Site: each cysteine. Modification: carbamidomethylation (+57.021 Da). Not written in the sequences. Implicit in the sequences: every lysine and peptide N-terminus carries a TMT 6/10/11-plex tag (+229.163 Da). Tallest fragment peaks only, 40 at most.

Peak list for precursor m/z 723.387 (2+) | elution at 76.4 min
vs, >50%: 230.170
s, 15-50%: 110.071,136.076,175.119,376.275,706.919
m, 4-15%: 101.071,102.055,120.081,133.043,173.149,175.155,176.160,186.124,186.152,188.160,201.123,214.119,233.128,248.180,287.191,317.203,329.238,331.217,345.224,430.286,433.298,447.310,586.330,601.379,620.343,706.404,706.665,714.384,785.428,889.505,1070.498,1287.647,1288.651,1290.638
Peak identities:
  230.170 tag ion
  376.275 y_1
  120.081 imm. F
  287.191 b_1
  1070.498 b_8
  102.055 imm. E
  620.343 y_3
  714.384 prec-H2O++
Peptide candidates:
1) GFSGTFEDK, 90%
Modified residues: only the fixed ones
Calculated monoisotopic mass: 1444.7604 Da
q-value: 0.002
Residues the ladder does not order: F2-F6, E7-D8

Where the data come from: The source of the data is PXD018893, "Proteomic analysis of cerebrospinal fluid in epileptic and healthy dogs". Sample from Canis lupus familiaris. The sample: material: cerebrospinal fluid. Cleavage enzyme: trypsin. The measurements were made on Q Exactive Plus.